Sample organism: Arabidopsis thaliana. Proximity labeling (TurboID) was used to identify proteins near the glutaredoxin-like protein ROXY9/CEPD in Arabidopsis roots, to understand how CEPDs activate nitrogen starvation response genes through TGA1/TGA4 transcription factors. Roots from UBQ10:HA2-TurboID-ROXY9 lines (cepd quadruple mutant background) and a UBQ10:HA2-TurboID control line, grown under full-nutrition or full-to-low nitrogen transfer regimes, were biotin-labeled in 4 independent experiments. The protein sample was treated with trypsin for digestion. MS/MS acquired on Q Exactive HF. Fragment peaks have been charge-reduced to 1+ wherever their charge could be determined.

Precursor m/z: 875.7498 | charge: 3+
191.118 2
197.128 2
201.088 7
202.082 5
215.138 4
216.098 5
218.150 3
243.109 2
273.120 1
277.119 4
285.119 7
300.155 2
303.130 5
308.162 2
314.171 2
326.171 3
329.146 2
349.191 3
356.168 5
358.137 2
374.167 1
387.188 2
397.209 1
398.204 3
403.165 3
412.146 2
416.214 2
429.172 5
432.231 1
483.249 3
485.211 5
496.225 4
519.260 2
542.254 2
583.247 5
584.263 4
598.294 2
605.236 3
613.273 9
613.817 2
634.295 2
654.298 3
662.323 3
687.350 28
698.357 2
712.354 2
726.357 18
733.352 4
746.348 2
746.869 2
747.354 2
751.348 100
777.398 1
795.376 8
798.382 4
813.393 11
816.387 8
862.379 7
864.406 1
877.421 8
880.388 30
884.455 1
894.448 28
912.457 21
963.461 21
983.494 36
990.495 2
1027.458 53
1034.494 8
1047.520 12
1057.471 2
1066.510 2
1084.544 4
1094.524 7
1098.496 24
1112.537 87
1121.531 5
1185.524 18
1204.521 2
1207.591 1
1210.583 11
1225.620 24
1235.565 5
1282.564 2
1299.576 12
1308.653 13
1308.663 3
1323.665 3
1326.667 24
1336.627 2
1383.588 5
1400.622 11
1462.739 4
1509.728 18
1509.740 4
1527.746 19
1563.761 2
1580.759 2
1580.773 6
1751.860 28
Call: AFHEQLSVAEITNSAFEPASM(ox)MAK - 90%; AFHEQLSVAEITNSAFEPASMM(ox)AK - 5%
PTMs: oxidation on M21
Chemical formula: C114H177N29O38S2
Calculated monoisotopic mass: 2624.2251 Da
Precursor error: +0.9 ppm
Bond coverage: 19 of 23
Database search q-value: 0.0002
Neutral mass: 2624.228 Da
Residues whose order the peaks leave open: A1-H3, A19-S20, A23-K24
Peak assignments, assuming the first:
mz,ion
191.12,a2
197.13,int. IT-H2O
201.09,int. AE
202.08,int. NS
215.14,int. IT
216.10,int. TN
218.15,y2
243.11,b4 2+
273.12,int. NSA
277.12,int. FE
285.12,int. TNS-H2O
300.16,int. VAE
303.13,int. TNS
314.17,int. AEI
349.19,y3
356.17,b3
374.17,int. TNSA
387.19,int. SVAE
403.17,int. PASM(ox)
416.21,int. ITNS
432.23,y4-CH4SO
483.25,b9-H2O 2+
485.21,b4
496.23,y4
519.26,y5-CH4SO
584.26,y11-H2O 2+
613.27,b5
654.30,y6
687.35,y7-CH4SO
698.36,a6
712.35,b13-NH3 2+
726.36,b6
751.35,y7
795.38,b7-H2O
813.39,b7
816.39,y8-CH4SO
862.38,y8-H2O
880.39,y8
894.45,b8-H2O
912.46,b8
963.46,y9-CH4SO
983.49,b9
1027.46,y9
1034.49,y10-CH4SO
1084.54,a10
1094.52,b10-H2O
1098.50,y10
1112.54,b10
1121.53,y11-CH4SO
1185.52,y11
1225.62,b11
1235.57,y12-CH4SO
1299.58,y12
1308.66,b12-H2O
1326.67,b12
1336.63,y13-CH4SO
1383.59,y13-NH3
1400.62,y13
1509.73,b14-H2O
1527.75,b14
1580.77,b15-H2O